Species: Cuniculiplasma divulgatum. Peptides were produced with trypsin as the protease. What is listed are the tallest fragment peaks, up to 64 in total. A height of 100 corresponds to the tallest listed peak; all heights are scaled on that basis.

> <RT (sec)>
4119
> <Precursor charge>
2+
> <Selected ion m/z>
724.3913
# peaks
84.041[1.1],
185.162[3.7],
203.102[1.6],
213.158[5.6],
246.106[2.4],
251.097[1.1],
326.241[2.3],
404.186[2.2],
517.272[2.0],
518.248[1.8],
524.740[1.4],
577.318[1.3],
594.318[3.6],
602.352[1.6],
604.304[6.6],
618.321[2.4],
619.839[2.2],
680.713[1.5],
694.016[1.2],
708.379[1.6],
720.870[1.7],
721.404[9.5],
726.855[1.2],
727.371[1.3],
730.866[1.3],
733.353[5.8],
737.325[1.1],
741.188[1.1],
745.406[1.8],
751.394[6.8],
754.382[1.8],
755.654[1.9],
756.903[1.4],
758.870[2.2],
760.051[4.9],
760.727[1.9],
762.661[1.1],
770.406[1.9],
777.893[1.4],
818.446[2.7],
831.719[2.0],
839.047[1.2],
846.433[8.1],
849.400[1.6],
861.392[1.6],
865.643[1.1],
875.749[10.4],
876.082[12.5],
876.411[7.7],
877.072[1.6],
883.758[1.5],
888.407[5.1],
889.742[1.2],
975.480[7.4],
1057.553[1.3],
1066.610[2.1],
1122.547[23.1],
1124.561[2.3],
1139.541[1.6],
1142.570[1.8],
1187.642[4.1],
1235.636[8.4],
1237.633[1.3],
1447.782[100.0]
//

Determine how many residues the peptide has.
Residues: 12.

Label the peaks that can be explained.
404.186 (y3); 517.272 (y4); 604.304 (y5); 733.353 (y6); 846.433 (y7); 975.480 (y8); 1122.547 (y9); 1235.636 (y10); 618.321 (y10++); 213.158 (b2); 326.241 (b3); 602.352 (b5); 185.162 (a2); 1447.782 (precursor)

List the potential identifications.
VLIFELESINDR, very high, 99%

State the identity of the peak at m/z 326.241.
For m/z 326.241, the assignment is b3: the first 3 residues (VLI), charge 1+.

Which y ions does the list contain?
y3, y4, y5, y6, y7, y8, y9 and y10.